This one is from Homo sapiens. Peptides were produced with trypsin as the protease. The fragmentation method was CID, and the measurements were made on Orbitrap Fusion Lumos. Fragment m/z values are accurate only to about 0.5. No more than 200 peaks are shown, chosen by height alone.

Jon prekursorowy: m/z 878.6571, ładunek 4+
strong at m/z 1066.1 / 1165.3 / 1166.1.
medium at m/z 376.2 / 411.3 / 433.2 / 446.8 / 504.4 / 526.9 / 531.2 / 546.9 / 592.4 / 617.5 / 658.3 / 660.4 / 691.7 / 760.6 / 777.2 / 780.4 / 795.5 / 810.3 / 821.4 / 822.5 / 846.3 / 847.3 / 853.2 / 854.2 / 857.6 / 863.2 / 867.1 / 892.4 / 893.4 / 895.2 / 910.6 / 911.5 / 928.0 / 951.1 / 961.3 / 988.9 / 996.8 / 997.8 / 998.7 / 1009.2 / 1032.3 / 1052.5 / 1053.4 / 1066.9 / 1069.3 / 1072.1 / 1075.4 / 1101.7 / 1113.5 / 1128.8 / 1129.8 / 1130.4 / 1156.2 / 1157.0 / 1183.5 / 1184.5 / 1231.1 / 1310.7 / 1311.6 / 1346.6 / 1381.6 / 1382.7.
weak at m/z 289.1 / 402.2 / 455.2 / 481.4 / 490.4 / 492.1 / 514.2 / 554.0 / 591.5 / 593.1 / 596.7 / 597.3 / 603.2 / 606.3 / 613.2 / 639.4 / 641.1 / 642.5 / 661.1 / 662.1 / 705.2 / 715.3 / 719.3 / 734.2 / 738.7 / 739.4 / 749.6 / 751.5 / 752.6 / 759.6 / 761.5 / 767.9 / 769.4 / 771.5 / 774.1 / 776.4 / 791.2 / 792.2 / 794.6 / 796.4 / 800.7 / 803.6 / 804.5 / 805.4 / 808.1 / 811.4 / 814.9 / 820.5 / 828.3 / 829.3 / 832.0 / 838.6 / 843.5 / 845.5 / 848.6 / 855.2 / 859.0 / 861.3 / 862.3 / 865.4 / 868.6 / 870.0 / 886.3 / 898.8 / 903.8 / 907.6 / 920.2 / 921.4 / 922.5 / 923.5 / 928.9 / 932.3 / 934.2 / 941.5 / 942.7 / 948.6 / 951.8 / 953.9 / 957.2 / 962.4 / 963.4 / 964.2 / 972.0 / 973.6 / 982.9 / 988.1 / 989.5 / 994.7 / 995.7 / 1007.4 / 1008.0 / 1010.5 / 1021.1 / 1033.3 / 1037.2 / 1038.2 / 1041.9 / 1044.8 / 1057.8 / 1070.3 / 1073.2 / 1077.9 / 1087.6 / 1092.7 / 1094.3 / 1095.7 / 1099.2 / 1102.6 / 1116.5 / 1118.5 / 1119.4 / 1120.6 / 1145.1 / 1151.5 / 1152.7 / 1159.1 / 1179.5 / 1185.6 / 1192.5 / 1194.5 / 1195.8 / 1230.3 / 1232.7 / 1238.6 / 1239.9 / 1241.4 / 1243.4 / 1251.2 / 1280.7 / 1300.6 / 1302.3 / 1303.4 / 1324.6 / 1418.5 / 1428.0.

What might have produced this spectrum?
[TMT6plex]-QWNYAC[Carbamidomethyl]MPTPQSLGEPTEC[Carbamidomethyl]WWEEINR
Confidence: very strong

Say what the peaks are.
y2 (289.1) | b4^2 (411.3) | b5^2 (446.8) | b6^2 (526.9) | b7^2 (592.4) | b3 (658.3) | y5 (660.4) | b4 (821.4) | b4 M+1 (822.5) | y6 (846.3) | b5 (892.4) | y7 (1032.3) | y7 M+1 (1033.3) | b6 (1052.5) | b6 M+1 (1053.4) | y17^2 (1066.1) | y19-H2O^2 (1156.2) | y19^2 (1165.3) | b7 (1183.5) | b7 M+1 (1184.5) | y8 (1192.5) | y21^2 (1310.7) | b9 (1381.6) | b9 M+1 (1382.7)

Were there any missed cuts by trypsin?
It has none.

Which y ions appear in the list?
y2, y5, y6, y7, y8, y17, y19 and y21.